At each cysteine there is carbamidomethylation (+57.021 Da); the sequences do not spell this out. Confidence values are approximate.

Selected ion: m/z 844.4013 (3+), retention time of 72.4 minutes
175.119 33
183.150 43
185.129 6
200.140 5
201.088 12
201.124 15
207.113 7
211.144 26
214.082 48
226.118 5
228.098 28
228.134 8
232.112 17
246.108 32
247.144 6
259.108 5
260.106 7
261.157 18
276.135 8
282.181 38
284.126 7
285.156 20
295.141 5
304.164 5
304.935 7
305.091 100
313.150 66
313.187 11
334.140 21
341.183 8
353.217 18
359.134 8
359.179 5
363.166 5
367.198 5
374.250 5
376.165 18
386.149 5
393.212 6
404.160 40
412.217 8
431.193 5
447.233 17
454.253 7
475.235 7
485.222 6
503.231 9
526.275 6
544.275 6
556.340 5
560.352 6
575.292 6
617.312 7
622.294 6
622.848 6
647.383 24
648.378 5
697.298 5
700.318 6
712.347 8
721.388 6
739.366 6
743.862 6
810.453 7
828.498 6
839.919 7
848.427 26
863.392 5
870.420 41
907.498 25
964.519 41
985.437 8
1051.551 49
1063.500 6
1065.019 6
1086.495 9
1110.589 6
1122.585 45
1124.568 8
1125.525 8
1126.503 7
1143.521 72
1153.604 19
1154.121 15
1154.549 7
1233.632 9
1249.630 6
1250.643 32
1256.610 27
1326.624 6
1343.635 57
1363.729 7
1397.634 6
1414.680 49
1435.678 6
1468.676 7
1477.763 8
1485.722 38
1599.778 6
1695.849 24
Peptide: SGCVVFGEPIAASLGTDGTHQWNK - 99%
Mods: only the fixed ones | Mass error: -3.6 ppm | Matched intensity: 44% | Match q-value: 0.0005
Annotated peaks: y2 +NK = 261.157; y3 +W = 447.233; y4 +Q = 575.292; y5 +H = 712.347; y7 +GT = 870.420; y8 +D = 985.437; y9 +T = 1086.495; y10 +G = 1143.521; y11 +L = 1256.610; y12 +S = 1343.635; y13 +A = 1414.680; y14 +A = 1485.722; y16 +PI = 1695.849; y16++ = 848.427; b3 +SGC = 305.091; b4 +V = 404.160; b5 +V = 503.231; y10-H2O = 1125.525; y10-NH3 = 1126.503; y12-NH3 = 1326.624; y13-NH3 = 1397.634; y14-NH3 = 1468.676; y16-NH3++ = 839.919; b4-H2O = 386.149; b5-H2O = 485.222; a4 = 376.165; a5 = 475.235; PIA internal = 282.181; GEP internal = 284.126; VFG internal = 304.164; FGE internal = 334.140; PIAA internal = 353.217; FGEP internal = 431.193

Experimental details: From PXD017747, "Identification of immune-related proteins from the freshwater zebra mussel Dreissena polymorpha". The biological material was derived from Dreissena polymorpha. Protease used: trypsin. The instrument used was Q Exactive HF.